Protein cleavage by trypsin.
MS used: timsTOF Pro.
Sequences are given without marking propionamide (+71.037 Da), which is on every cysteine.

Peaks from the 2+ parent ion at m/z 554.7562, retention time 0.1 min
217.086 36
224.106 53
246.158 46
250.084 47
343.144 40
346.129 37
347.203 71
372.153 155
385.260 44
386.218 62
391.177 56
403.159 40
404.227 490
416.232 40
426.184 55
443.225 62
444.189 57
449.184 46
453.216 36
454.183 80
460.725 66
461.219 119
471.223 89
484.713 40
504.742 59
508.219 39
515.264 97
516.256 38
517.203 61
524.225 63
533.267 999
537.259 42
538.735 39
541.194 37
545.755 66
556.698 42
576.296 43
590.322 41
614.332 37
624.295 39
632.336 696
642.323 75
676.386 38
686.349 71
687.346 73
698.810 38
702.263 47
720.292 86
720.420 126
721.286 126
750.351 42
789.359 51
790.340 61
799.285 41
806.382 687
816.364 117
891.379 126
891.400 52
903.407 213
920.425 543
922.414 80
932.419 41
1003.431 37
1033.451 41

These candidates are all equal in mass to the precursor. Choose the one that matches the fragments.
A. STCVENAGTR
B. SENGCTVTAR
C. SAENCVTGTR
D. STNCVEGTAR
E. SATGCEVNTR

D; STNCVEGTAR. Matched b and y ions by option: 3 for A, 3 for B, 0 for C, 7 for D and 0 for E.

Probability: 0.99
Fragment annotation:
246.158: y2
347.203: y3
386.218: y4-H2O
404.227: y4
533.267: y5
545.755: precursor-H2O++
632.336: y6
789.359: y7-NH3
806.382: y7
903.407: y8-NH3
920.425: y8